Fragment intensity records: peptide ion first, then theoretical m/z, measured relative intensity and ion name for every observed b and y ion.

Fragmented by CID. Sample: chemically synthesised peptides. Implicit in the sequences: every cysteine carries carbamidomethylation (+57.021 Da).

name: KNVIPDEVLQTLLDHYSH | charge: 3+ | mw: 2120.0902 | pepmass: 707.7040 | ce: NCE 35
228.152 [1] (b4++)
243.109 [8] (y2)
243.145 [8] (b2)
272.119 [3] (y4++)
329.633 [1] (y5++)
334.192 [2] (b6++)
342.214 [7] (b3)
386.175 [1] (y6++)
398.714 [1] (b7++)
406.172 [4] (y3)
442.717 [6] (y7++)
448.248 [2] (b8++)
455.298 [24] (b4)
493.241 [4] (y8++)
543.231 [13] (y4)
552.350 [6] (b5)
557.270 [14] (y9++)
613.812 [9] (y10++)
619.343 [15] (b11++)
658.258 [25] (y5)
663.346 [16] (y11++)
667.377 [13] (b6)
675.885 [8] (b12++)
727.867 [2] (y12++)
732.427 [2] (b13++)
771.342 [27] (y6)
785.381 [3] (y13++)
789.940 [1] (b14++)
796.420 [9] (b7)
833.907 [100] (y14++)
858.470 [6] (b15++)
884.426 [14] (y7)
890.449 [31] (y15++)
895.488 [17] (b8)
939.983 [15] (y16++)
940.002 [15] (b16++)
983.518 [26] (b17++)
985.474 [19] (y8)
997.005 [64] (y17++)
1008.572 [9] (b9)
1113.532 [5] (y9)
1136.631 [4] (b10)
1226.616 [6] (y10)
1237.679 [2] (b11)
1325.685 [1] (y11)
1350.763 [1] (b12)
1454.727 [1] (y12)
1578.874 [1] (b14)
1666.807 [4] (y14)
1779.891 [1] (y15)

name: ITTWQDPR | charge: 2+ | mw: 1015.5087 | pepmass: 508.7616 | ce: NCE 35
175.119 [4] (y1)
215.139 [6] (b2)
258.132 [1] (y4++)
272.172 [100] (y2)
316.187 [1] (b3)
351.172 [1] (y5++)
387.199 [5] (y3)
401.696 [9] (y6++)
452.220 [3] (y7++)
502.266 [1] (b4)
515.257 [4] (y4)
630.325 [3] (b5)
701.337 [9] (y5)
745.352 [65] (b6)
802.384 [28] (y6)
842.404 [1] (b7)
903.432 [3] (y7)

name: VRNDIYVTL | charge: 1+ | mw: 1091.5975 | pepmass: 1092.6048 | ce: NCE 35
370.220 [6] (b3)
485.247 [100] (b4)
495.281 [1] (y4)
598.331 [24] (b5)
608.365 [1] (y5)
723.392 [1] (y6)
761.394 [23] (b6)
837.435 [1] (y7)
860.462 [34] (b7)
961.510 [26] (b8)
993.536 [3] (y8)

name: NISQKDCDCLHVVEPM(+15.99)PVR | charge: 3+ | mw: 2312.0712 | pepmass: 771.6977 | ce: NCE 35
228.134 [3] (b2)
274.187 [6] (y2)
286.164 [1] (b5++)
308.168 [1] (y5++)
315.166 [4] (b3)
371.240 [7] (y3)
422.223 [2] (y7++)
423.692 [2] (b7++)
443.225 [5] (b4)
481.206 [1] (b8++)
518.276 [4] (y4)
540.287 [19] (y9++)
561.221 [5] (b9++)
571.320 [3] (b5)
596.829 [6] (y10++)
615.328 [60] (y5)
676.844 [55] (y11++)
686.293 [97] (b11++)
686.347 [97] (b6)
734.358 [41] (y12++)
735.827 [96] (b12++)
744.371 [53] (y6)
785.361 [18] (b13++)
814.373 [25] (y13++)
843.439 [100] (y7)
846.377 [6] (b7)
849.882 [27] (b14++)
871.887 [23] (y14++)
898.409 [3] (b15++)
935.934 [34] (y15++)
942.508 [38] (y8)
961.404 [27] (b8)
971.926 [10] (b16++)
999.963 [11] (y16++)
1020.453 [2] (b17++)
1079.567 [13] (y9)
1121.435 [4] (b9)
1192.651 [1] (y10)
1234.519 [16] (b10)
1352.681 [4] (y11)
1470.646 [1] (b12)
1569.715 [1] (b13)
1627.739 [1] (y13)

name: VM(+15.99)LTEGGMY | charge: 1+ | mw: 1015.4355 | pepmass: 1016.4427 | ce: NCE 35
313.122 [1] (y2)
360.195 [2] (b3)
370.143 [1] (y3)
427.165 [1] (y4)
461.243 [6] (b4)
556.207 [7] (y5)
590.285 [14] (b5)
647.307 [5] (b6)
657.255 [14] (y6)
704.328 [22] (b7)
770.339 [27] (y7)
835.369 [100] (b8)
917.374 [3] (y8)

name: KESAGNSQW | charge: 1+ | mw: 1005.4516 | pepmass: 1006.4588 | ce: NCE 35
333.156 [6] (y2)
345.177 [1] (b3)
416.214 [5] (b4)
420.188 [6] (y3)
473.235 [9] (b5)
534.231 [13] (y4)
587.278 [26] (b6)
591.252 [7] (y5)
662.289 [23] (y6)
674.310 [29] (b7)
749.321 [41] (y7)
802.369 [100] (b8)
878.364 [20] (y8)

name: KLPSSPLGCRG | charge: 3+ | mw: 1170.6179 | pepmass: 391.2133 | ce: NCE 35
196.589 [2] (y3++)
225.100 [9] (y4++)
232.140 [1] (y2)
242.186 [3] (b2)
257.155 [1] (b5++)
281.642 [1] (y5++)
305.682 [50] (b6++)
330.168 [92] (y6++)
339.239 [3] (b3)
362.224 [44] (b7++)
373.684 [5] (y7++)
392.171 [1] (y3)
417.200 [1] (y8++)
426.271 [1] (b4)
449.193 [100] (y4)
465.727 [10] (y9++)
470.750 [1] (b9++)
513.303 [32] (b5)
522.269 [2] (y10++)
548.800 [1] (b10++)
562.277 [12] (y5)
610.356 [11] (b6)
659.329 [2] (y6)
723.440 [4] (b7)
746.361 [1] (y7)
780.461 [1] (b8)
833.393 [1] (y8)

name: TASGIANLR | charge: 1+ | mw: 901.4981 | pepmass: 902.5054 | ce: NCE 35
288.203 [14] (y2)
317.146 [11] (b4)
402.246 [34] (y3)
430.230 [19] (b5)
473.283 [40] (y4)
501.267 [21] (b6)
586.367 [61] (y5)
615.310 [29] (b7)
643.389 [43] (y6)
728.394 [100] (b8)
730.421 [42] (y7)
801.458 [40] (y8)

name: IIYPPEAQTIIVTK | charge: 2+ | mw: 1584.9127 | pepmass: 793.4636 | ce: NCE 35
227.175 [1] (b2)
248.160 [1] (y2)
347.229 [1] (y3)
390.239 [3] (b3)
460.313 [1] (y4)
487.292 [1] (b4)
550.322 [1] (y10++)
573.397 [1] (y5)
584.344 [1] (b5)
598.848 [100] (y11++)
674.445 [1] (y6)
680.380 [53] (y12++)
713.387 [1] (b6)
736.922 [1] (y13++)
784.424 [8] (b7)
802.503 [1] (y7)
873.540 [1] (y8)
1002.583 [1] (y9)
1013.530 [1] (b9)
1099.636 [5] (y10)
1126.614 [1] (b10)
1196.688 [24] (y11)
1239.698 [1] (b11)
1338.767 [1] (b12)
1359.752 [6] (y12)
1439.814 [1] (b13)
1472.836 [1] (y13)